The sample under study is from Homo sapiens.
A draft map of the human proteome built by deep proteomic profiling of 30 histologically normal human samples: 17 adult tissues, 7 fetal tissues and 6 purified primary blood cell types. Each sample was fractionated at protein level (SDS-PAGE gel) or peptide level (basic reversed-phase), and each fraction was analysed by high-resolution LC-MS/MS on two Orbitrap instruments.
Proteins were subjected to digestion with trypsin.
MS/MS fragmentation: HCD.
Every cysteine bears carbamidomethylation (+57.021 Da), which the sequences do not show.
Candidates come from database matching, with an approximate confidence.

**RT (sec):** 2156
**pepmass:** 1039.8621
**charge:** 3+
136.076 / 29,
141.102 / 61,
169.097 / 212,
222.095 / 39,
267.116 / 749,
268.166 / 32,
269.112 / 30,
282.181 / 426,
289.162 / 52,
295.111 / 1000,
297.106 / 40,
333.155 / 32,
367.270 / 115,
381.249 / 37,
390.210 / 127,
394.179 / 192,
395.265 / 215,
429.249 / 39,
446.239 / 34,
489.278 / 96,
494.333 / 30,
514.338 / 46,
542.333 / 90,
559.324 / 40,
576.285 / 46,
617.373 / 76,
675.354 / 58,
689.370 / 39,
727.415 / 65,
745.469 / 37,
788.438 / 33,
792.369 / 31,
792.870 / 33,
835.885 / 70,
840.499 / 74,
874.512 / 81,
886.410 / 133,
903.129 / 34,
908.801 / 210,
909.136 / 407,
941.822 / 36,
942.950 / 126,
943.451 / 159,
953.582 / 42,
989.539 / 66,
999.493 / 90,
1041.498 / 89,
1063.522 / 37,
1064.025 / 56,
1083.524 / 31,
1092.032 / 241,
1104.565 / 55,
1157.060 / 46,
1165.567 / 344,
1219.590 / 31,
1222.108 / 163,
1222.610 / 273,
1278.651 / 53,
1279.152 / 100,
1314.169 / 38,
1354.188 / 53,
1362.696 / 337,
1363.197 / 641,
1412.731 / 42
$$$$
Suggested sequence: MYVPALIFGQLLTSSNYDDDEKKVTGGR (99%)
Molecular formula: C138H217N35O45S; Error: +5.0 ppm; Share of listed intensity explained: 91%; Source protein: DNA topoisomerase 2-alpha (TOP2A, P11388); Protein positions: 135-162; Species: Homo sapiens; Residues the ladder does not order: M1-Y2, S15-Y17, G26-R28
Peaks accounted for:
- 136.076: Imm-Y
- 141.102: int PA-CO
- 169.097: int PA
- 267.116: a2
- 268.166: int VPA
- 282.181: int PAL
- 289.162: y3
- 295.111: b2
- 333.155: int FGQ
- 381.249: int VPAL
- 390.210: y4
- 394.179: b3
- 395.265: int PALI
- 429.249: y8-NH3 2+
- 446.239: int IFGQ
- 489.278: y5
- 542.333: int PALIF
- 617.373: y6
- 675.354: b6
- 745.469: y7
- 788.438: b7
- 792.369: y14 2+
- 792.870: y14 2+ M+1
- 835.885: y15 2+
- 874.512: y8
- 886.410: y16 2+
- 908.801: y25 3+
- 909.136: y25 3+ M+1
- 941.822: y26 3+
- 942.950: y17 2+
- 943.451: y17 2+ M+1
- 989.539: y9
- 999.493: y18 2+
- 1063.522: y19 2+
- 1064.025: y19 2+ M+1
- 1083.524: y20-NH3 2+
- 1092.032: y20 2+
- 1104.565: y10
- 1157.060: y21-NH3 2+
- 1165.567: y21 2+
- 1219.590: y11
- 1222.108: y22 2+
- 1222.610: y22 2+ M+1
- 1278.651: y23 2+
- 1279.152: y23 2+ M+1
- 1314.169: y24 2+
- 1354.188: y25-NH3 2+
- 1362.696: y25 2+
- 1363.197: y25 2+ M+1